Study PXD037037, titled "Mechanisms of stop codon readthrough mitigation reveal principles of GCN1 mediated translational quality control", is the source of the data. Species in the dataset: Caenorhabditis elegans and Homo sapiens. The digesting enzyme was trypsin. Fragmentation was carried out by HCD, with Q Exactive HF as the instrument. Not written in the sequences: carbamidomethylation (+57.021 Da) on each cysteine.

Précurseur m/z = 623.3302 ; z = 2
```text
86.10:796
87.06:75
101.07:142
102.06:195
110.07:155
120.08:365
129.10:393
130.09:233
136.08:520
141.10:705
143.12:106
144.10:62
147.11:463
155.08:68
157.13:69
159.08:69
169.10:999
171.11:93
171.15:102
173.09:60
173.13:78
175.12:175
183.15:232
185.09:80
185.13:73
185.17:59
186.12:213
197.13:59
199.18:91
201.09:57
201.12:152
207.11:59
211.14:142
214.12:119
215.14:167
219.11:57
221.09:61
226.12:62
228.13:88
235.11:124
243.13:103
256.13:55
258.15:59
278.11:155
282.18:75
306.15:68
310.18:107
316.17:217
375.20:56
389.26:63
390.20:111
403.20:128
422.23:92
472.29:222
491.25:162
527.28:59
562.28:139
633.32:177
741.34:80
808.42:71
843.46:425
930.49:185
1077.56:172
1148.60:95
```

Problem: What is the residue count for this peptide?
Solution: A total of 12 residues.

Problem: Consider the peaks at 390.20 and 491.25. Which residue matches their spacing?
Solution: The spacing of 101.05 matches threonine (T), whose residue mass is 101.05.

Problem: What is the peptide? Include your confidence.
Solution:
* PAFSPLAATNEK (99%)

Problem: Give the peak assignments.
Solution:
L/I immonium 86.10
N immonium 87.06
E immonium 102.06
F immonium 120.08
y1-H2O 129.10
y1-NH3 130.09
a2 141.10
y1 147.11
internal AT-H2O 155.08
internal LA-CO 157.13
b2 169.10
internal AT 173.09
internal PL-CO 183.15
internal SP 185.09
internal LA 185.13
internal FS-CO 207.11
internal PL 211.14
internal AF 219.11
internal FS 235.11
y2-H2O 258.15
internal PLA 282.18
internal AFS 306.15
b3 316.17
a4 375.20
y3 390.20
b4 403.20
y8 2+ 422.23
y4 491.25
y5 562.28
y6 633.32
y8 843.46
y9 930.49
y10 1077.56
y11 1148.60

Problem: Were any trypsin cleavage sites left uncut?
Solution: Zero missed sites.

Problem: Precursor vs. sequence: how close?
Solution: Error +4.6 ppm vs. calculated m/z 623.3273.

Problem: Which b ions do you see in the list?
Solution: b2, b3 and b4.

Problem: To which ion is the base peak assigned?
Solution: Identity of m/z 169.10: b2 - the first 2 residues (PA), charge 1+.